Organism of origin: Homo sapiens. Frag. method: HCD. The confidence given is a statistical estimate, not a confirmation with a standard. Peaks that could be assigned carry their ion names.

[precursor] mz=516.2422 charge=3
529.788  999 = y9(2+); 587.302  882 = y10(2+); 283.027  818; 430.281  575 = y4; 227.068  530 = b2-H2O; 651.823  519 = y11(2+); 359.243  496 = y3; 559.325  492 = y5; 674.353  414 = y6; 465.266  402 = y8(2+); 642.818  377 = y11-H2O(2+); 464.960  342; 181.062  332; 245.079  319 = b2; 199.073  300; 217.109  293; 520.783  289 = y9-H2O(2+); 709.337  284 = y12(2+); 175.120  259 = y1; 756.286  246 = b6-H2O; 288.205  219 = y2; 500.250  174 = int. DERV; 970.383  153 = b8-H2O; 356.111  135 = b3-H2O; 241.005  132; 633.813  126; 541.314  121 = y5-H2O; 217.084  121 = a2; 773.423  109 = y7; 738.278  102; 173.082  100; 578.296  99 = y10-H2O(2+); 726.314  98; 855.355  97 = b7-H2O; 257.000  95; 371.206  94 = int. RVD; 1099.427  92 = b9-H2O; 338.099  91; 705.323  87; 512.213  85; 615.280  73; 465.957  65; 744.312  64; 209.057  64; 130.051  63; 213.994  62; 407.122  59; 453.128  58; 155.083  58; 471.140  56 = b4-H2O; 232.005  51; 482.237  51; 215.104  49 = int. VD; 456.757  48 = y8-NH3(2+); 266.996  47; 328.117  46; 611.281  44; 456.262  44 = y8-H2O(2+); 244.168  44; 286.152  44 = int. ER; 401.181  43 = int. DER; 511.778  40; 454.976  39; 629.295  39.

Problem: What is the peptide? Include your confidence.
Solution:
* EDEDERVDEAALR 99%

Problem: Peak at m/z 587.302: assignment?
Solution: The ion y10(2+) gives the peak at m/z 587.302; it corresponds to the last 10 residues (DERVDEAALR), charge 2+.

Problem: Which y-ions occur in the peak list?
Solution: y1, y2, y3, y4, y5, y6, y7, y8, y9, y10, y11 and y12.

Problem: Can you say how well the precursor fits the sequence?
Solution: Error in ppm: +9.1 (calculated m/z 516.2375).

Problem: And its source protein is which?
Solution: Ubiquitin-associated domain-containing protein 1 (UBAC1, Q9BSL1), residues 186 to 198.